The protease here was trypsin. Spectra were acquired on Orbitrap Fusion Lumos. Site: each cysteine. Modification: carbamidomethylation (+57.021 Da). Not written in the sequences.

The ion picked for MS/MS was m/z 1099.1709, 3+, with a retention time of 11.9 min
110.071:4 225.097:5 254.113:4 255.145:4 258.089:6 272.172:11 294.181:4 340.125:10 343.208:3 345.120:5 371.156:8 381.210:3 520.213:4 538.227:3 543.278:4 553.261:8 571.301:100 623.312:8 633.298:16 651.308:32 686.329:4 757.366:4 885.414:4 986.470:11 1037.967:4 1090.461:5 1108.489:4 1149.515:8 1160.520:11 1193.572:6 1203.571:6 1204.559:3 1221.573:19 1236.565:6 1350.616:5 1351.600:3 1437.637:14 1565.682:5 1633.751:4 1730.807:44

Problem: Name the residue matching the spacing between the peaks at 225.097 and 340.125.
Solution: The two peaks differ by 115.028; this matches aspartate (D), residue mass 115.027.

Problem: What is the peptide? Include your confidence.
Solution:
#1 HSDPTLPGTDSLPCSPPVSNSYTQADPMAPR | confident, 99%

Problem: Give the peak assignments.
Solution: 110.071 -> imm H | 225.097 -> b2+ | 255.145 -> y2-NH3+ | 258.089 -> int. PC | 272.172 -> y2+ | 294.181 -> int. PPV | 340.125 -> b3+ | 343.208 -> y3+ | 345.120 -> int. PCS | 371.156 -> int. PGTD | 381.210 -> int. SPPV | 520.213 -> b5-H2O+ | 538.227 -> b5+ | 571.301 -> y5+ | 623.312 -> a6+ | 633.298 -> b6-H2O+ | 651.308 -> b6+ | 686.329 -> y6+ | 757.366 -> y7+ | 885.414 -> y8+ | 986.470 -> y9+ | 1037.967 -> y19++ | 1108.489 -> b11+ | 1193.572 -> a12+ | 1203.571 -> b12-H2O+ | 1221.573 -> b12+ | 1236.565 -> y11+ | 1350.616 -> y12+ | 1437.637 -> y13+ | 1565.682 -> b15+ | 1633.751 -> y15+ | 1730.807 -> y16+